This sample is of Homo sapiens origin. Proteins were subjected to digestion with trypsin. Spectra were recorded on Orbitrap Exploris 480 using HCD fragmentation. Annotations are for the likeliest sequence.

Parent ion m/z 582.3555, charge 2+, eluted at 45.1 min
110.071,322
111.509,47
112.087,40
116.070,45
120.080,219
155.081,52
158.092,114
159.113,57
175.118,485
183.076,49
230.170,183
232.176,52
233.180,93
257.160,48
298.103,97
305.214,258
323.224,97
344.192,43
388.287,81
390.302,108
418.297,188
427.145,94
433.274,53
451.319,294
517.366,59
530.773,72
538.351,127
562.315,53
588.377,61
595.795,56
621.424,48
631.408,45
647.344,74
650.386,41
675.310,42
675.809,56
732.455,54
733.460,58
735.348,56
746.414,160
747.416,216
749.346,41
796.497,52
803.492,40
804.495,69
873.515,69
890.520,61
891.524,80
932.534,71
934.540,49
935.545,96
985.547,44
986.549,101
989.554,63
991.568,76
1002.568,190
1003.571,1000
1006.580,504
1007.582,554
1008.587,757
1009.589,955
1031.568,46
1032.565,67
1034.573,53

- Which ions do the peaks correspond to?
  * 112.087 = R-NH3 immonium
* 158.092 = y1-NH3
* 175.118 = y1
* 257.160 = y2-NH3
* 305.214 = intact tag
* 344.192 = y3-NH3
* 390.302 = a1
* 418.297 = b1
* 517.366 = b2
* 631.408 = b4
* 647.344 = y7
* 732.455 = b5
* 746.414 = y8
* 803.492 = b6
* 890.520 = b7

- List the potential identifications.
    (tmtpro)-IVGGTASVR | 99%

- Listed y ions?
  y1, y7 and y8.

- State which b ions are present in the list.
  b1, b2, b4, b5, b6 and b7.